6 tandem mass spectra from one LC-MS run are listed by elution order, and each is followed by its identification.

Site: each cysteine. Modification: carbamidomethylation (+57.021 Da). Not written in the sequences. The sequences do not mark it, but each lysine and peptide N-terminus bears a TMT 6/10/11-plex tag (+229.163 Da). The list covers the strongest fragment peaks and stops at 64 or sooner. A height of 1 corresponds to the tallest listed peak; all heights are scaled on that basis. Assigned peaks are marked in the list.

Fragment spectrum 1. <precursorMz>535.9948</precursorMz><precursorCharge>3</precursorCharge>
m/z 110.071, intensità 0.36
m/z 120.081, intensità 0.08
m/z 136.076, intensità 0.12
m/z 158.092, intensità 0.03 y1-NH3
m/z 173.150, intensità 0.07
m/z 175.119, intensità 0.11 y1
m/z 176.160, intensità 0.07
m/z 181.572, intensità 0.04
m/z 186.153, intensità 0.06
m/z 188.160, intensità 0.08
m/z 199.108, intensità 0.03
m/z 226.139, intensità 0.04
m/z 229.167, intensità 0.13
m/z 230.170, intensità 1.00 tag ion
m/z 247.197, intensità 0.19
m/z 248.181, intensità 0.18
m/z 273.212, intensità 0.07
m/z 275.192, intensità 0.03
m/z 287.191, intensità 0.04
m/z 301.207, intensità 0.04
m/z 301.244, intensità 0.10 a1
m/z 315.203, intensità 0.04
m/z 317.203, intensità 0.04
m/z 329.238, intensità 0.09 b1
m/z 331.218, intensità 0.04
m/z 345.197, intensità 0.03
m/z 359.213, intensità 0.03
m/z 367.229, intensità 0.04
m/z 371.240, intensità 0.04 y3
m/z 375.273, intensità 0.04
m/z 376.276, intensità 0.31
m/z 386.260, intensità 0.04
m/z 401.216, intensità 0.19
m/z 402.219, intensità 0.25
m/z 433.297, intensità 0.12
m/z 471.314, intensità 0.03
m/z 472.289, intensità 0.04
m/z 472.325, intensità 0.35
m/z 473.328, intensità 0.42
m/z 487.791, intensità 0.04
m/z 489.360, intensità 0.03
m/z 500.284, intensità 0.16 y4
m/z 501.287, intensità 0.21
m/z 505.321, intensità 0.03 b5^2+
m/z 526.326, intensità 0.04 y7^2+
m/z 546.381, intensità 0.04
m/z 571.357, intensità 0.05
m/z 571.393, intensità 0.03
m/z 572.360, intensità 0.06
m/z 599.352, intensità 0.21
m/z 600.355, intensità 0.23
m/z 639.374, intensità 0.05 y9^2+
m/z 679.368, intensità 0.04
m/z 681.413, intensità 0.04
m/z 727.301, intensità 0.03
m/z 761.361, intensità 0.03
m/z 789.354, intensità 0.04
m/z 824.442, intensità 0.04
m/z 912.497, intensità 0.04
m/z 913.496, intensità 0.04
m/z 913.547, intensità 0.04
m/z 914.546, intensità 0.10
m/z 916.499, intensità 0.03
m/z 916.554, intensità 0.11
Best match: VPEPKPEPVR (confidence 0.90)

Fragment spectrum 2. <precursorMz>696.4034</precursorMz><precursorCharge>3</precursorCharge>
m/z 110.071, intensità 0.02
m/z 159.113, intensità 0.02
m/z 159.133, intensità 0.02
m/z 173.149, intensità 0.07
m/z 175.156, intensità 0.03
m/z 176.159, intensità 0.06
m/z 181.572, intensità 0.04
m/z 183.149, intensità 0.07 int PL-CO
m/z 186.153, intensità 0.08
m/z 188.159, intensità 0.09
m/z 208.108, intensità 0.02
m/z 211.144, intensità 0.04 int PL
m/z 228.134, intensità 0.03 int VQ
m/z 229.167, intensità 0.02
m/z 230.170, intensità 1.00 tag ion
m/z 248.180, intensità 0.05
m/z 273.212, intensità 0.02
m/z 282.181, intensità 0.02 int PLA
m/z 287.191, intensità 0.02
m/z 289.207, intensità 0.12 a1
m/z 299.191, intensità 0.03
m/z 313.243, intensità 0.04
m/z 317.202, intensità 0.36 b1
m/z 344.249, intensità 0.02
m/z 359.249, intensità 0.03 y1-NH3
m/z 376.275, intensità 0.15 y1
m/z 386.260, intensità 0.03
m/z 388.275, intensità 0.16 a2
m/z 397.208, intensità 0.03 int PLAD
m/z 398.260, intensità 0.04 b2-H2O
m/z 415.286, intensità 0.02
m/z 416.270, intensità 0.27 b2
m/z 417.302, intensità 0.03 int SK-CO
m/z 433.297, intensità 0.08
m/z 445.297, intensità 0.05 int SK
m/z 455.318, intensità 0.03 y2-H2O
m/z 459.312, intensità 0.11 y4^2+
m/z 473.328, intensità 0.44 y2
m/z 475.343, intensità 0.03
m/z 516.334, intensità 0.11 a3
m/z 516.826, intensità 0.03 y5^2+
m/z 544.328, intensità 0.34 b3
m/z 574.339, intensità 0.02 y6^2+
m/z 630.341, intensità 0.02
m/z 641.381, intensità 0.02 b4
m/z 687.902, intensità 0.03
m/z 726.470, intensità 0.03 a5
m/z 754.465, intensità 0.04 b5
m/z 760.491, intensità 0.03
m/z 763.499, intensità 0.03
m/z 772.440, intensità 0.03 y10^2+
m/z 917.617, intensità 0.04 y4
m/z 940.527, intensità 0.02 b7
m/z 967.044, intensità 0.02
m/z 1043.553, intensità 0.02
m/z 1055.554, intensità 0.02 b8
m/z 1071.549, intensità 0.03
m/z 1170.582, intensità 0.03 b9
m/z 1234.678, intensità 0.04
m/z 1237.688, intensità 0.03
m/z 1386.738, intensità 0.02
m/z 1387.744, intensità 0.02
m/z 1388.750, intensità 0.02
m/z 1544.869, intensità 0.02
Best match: SVQPLADDDSKPK (confidence 0.99)

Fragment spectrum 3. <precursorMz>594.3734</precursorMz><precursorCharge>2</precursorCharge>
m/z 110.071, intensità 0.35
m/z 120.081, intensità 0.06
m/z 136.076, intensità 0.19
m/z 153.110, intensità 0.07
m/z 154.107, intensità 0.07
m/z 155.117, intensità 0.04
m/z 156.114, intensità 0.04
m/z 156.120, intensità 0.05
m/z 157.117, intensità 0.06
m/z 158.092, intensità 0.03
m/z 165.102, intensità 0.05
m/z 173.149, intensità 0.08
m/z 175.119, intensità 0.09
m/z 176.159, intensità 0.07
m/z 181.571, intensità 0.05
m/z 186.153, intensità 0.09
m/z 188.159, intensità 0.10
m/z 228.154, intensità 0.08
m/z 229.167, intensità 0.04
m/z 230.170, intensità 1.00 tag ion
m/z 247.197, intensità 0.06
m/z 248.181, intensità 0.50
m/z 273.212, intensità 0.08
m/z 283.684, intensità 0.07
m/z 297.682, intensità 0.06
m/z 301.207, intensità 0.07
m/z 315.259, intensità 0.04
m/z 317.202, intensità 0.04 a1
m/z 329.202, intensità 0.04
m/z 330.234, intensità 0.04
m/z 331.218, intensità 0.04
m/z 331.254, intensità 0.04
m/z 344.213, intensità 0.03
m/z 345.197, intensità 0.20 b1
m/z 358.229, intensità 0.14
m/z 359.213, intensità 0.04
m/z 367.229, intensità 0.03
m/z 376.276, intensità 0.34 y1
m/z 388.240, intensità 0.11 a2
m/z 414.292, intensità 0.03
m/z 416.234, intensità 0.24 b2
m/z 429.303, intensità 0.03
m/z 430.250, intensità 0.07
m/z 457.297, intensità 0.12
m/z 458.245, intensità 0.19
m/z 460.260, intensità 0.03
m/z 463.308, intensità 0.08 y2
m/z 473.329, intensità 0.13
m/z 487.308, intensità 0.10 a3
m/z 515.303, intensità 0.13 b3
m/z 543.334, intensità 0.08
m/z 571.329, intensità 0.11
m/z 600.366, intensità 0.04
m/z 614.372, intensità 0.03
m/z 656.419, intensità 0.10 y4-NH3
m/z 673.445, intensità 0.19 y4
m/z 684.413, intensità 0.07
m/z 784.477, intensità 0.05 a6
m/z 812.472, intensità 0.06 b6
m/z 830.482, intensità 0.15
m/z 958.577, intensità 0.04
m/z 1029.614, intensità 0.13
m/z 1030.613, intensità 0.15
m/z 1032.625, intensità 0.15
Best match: DAVPLSK (confidence 0.90)

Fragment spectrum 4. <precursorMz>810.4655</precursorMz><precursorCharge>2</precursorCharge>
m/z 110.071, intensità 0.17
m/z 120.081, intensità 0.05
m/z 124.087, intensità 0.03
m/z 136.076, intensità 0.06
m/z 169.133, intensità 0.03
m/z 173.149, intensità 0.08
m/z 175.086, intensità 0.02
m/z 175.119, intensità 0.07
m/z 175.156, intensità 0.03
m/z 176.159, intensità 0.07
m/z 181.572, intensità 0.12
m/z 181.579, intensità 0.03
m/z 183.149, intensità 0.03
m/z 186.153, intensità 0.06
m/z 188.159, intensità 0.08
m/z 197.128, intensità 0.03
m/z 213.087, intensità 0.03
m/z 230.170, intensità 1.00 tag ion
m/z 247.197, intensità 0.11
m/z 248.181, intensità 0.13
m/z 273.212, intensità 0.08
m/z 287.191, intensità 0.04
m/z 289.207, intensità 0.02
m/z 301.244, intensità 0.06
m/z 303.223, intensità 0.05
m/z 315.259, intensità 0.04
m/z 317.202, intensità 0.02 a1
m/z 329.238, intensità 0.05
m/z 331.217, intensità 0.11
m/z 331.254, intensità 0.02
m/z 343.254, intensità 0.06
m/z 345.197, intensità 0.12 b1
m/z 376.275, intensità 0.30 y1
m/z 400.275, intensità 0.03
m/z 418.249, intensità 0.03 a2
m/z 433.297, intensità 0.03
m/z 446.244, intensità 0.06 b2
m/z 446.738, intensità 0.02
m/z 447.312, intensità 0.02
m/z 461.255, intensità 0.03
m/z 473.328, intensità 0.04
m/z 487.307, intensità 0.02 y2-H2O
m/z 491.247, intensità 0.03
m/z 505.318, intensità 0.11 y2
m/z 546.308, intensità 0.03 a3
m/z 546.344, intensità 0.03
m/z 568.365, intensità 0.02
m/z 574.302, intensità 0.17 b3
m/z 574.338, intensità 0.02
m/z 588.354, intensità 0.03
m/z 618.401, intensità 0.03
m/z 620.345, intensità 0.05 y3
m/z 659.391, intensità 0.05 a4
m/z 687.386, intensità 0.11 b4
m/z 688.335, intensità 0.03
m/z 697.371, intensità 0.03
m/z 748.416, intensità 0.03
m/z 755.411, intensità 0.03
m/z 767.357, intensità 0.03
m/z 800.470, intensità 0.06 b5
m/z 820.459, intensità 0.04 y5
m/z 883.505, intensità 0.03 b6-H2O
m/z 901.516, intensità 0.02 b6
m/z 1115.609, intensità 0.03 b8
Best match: DTQLITVDEK (confidence 0.99)

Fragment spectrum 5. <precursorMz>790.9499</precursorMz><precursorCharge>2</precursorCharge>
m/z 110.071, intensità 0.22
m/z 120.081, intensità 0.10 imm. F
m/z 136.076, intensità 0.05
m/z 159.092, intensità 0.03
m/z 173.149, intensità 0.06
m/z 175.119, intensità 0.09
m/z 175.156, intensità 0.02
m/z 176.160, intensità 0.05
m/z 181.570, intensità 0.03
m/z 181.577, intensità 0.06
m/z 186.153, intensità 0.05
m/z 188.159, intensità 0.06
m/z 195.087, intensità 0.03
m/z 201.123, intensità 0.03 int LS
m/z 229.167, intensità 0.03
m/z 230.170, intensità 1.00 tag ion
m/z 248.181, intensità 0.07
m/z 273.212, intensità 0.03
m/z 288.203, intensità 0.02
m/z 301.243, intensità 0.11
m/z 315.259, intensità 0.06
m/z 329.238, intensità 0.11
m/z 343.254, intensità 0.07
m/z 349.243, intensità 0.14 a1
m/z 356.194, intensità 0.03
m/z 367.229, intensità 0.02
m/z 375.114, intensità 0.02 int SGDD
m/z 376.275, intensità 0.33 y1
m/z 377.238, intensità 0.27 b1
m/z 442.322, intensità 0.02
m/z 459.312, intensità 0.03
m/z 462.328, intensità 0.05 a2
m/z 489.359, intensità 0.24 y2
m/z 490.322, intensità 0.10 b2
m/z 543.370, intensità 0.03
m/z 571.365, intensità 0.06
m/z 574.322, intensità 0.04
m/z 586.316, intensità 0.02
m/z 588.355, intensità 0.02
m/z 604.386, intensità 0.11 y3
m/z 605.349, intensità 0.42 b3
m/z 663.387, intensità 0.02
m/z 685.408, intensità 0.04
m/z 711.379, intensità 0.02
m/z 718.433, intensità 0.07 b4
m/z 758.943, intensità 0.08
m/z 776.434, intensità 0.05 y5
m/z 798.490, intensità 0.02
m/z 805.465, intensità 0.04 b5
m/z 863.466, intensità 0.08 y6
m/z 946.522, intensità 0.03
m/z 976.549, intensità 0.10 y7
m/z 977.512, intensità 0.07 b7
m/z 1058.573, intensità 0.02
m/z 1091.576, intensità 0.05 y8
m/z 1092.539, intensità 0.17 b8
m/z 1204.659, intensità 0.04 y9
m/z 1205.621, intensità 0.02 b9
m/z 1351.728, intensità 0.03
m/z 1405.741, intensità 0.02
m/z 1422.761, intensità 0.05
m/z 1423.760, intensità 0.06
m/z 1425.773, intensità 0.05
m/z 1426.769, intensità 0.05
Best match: FIDLSGDDIK (confidence 0.99)

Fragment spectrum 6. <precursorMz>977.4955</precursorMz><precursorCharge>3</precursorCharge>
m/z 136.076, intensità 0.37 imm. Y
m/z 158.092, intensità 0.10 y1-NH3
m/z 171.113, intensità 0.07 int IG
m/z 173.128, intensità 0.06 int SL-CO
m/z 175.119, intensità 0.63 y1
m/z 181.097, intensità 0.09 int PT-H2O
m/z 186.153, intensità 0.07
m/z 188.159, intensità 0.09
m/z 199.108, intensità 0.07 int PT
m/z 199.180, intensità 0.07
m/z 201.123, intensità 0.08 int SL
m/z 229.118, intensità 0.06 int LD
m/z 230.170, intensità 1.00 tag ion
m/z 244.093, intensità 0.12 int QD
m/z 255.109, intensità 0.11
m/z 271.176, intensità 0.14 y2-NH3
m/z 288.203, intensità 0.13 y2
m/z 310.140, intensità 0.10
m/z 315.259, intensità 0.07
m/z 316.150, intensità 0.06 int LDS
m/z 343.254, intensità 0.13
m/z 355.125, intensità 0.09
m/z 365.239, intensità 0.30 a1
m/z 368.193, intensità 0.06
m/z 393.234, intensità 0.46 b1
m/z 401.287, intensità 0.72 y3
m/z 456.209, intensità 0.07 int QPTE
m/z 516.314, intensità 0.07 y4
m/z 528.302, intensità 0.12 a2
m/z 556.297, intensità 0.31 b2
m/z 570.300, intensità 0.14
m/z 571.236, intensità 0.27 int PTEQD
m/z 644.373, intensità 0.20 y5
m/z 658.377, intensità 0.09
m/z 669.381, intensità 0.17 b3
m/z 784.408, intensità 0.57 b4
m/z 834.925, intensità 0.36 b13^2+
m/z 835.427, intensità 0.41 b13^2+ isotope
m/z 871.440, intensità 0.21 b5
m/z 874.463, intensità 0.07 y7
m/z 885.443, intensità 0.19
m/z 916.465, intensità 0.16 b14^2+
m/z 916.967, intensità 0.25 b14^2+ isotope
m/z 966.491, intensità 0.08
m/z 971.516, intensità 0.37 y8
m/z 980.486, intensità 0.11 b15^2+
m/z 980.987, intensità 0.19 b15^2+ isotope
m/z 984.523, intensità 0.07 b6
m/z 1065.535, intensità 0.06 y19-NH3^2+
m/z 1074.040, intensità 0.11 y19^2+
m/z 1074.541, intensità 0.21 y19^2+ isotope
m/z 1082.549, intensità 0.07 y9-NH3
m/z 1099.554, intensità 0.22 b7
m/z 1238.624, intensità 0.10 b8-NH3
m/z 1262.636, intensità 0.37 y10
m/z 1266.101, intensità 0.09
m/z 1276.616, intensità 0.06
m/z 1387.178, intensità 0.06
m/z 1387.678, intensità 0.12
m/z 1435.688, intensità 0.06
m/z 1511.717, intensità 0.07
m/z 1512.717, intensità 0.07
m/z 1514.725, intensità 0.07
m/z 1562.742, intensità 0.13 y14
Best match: YYLDSLDRIGAGDYQPTEQDILR (confidence 0.99)

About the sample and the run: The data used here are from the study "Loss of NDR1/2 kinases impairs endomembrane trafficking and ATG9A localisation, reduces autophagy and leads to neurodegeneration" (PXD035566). Sample origin: Mus musculus. The sample: strain: C57BL/6J background; material: hippocampus; time: postnatal day 20; extract: total proteome (phospho-enrichment flow-through), high-pH reversed-phase fraction; tmt mix: 5 control and 5 Ndr1/2 double knockout hippocampi; fraction: high-pH fraction 4. The digesting enzyme was trypsin. Fragment spectra were generated by HCD and measured on Orbitrap Eclipse.